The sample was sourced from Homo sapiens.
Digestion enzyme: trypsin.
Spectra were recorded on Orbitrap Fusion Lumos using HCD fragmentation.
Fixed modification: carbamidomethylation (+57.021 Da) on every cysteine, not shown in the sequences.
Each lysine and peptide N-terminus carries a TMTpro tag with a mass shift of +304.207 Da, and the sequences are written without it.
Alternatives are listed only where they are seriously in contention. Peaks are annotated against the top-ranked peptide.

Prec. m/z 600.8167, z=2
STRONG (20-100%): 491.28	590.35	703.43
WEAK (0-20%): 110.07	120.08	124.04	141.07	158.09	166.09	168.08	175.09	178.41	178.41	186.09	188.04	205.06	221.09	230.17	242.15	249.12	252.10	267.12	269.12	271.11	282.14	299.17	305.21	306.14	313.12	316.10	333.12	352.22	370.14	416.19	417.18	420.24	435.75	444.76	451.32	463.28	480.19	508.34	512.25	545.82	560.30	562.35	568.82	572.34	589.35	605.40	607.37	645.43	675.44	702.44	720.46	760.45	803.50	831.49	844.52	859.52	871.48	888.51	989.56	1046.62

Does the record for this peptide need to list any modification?
The answer is yes: oxidation on M7.

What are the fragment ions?
166.09	y1
313.12	y2
370.14	y3
420.24	b1
491.28	b2
590.35	b3
703.43	b4
831.49	b5
888.51	b6
249.12	y2-CH4SO
306.14	y3-CH4SO
480.19	y4-H2O
572.34	b3-H2O
871.48	b6-NH3
463.28	a2
562.35	a3
675.44	a4
803.50	a5
568.82	precursor-CH4SO 2+
158.09	internal-QG-CO
186.09	internal-QG
205.06	internal-GM[+15.9949]
242.15	internal-LQ
299.17	internal-LQG
333.12	internal-QGM[+15.9949]
120.08	imm. F
305.21	tag ion

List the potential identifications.
#1 DAVLQGM[+15.9949]F, probability 99%

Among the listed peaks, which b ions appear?
b1, b2, b3, b4, b5 and b6.

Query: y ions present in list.
y1, y2 and y3.

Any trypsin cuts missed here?
Zero missed sites.